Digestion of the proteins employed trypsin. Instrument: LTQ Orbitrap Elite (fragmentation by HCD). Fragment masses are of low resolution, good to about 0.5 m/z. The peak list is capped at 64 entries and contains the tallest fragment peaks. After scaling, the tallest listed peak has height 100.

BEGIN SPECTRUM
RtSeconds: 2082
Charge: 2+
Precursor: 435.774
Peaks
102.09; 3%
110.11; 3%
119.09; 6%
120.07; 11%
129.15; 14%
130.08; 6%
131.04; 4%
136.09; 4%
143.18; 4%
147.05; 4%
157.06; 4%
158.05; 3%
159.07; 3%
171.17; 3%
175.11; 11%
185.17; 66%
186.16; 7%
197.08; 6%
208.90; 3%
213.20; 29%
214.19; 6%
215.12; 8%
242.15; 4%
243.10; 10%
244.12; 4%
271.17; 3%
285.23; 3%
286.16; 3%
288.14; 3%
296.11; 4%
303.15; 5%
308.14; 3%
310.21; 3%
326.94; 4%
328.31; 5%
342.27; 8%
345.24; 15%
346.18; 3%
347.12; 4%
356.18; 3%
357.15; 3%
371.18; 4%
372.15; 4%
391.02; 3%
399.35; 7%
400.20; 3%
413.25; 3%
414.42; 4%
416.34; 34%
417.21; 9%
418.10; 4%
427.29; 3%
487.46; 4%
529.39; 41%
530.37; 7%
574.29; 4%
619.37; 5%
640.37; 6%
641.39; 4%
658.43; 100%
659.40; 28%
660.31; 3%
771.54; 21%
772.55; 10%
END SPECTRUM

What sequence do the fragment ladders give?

The 2+ precursor at m/z 435.774 corresponds to a neutral mass of 869.533 Da.

The y-ion series, read from the C-terminus, with a start of 19.018 (water plus a proton):
y1 175.11: +156.09 = R
y3 345.24: +170.13 = a gap (could be A + V, or G + L/I, in either order)
y4 416.34: +71.10 = A
y5 529.39: +113.05 = L/I
y6 658.43: +129.04 = E
y7 771.54: +113.11 = L/I
MH+ exceeds the last y ion by 99.00, corresponding to V

The b ladder begins at 1.007 (a proton) and is read from the N-terminus:
b2 213.20: +212.19 = a gap (could be D + P, or L/I + V, in either order)
b3 342.27: +129.07 = E

Together the steps give VLELA[170.13]R, with each open stretch written as its mass. L = Leu or Ile.

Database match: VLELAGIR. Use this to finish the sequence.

GI accounts for the 170.13 gap (calc. 170.106).
Total: 869.533 Da calculated, 869.533 Da from the precursor.

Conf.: very strong
Ions assigned:
175.11,y1
185.17,a2
213.20,b2
271.17,y2-NH3
342.27,b3
345.24,y3
416.34,y4
417.21,y4 isotope
529.39,y5
530.37,y5 isotope
640.37,y6-H2O
658.43,y6
659.40,y6 isotope
771.54,y7
772.55,y7 isotope